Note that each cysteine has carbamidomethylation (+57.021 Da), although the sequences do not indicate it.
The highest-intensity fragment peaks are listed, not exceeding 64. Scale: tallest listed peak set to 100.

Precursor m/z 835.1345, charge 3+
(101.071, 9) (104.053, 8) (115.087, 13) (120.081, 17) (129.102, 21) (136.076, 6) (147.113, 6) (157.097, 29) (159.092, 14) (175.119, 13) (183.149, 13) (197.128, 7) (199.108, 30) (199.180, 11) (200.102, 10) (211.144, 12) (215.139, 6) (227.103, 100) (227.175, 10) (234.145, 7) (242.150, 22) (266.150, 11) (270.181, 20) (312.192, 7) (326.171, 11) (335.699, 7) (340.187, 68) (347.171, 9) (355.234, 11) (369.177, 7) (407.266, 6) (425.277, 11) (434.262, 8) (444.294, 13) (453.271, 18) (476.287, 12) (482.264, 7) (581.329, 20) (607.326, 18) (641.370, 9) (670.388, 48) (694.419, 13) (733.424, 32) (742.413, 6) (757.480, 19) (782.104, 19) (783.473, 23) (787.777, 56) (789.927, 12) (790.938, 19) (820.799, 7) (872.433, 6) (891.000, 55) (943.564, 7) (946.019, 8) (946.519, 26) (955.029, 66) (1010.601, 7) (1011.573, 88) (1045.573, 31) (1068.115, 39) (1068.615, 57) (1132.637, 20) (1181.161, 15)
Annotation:
175.119 y1 +R
444.294 y4 +LGV
670.388 y6 +PE
335.699 y6²⁺
783.473 y7 +L
1010.601 y9 +NI
641.370 y11²⁺ +RD
733.424 y13²⁺ +AL
790.938 y14²⁺ +D
891.000 y16²⁺ +LS
955.029 y17²⁺ +Q
1011.573 y18²⁺ +L
1068.115 y19²⁺ +I
1132.637 y20²⁺ +E
1181.161 y21²⁺ +P
787.777 y21³⁺
369.177 b3 +[Carbamyl]-VPE
482.264 b4 +I
946.019 y17-H2O²⁺
946.519 y17-NH3²⁺
115.087 a1
270.181 int(LGV)
340.187 int(PEI)
355.234 int(ILQ)
453.271 int(PEIL)
581.329 int(PEILQ)
694.419 int(PEILQL)
101.071 immonium Q
1068.615 y19²⁺ 13C
Proposed sequence: [Carbamyl]-VPEILQLSDALRDNILPELGVR
Reliability: 0.99
Molecular formula: C110H187N31O35
Calculated mass: 2502.3806 Da
Precursor mass error: +0.4 ppm
Intensity explained: 60%

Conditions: Sample from Homo sapiens. Sample conditions: material: cell line; strain: KURAMOCHI. enzyme=trypsin. The spectra were recorded with HCD fragmentation.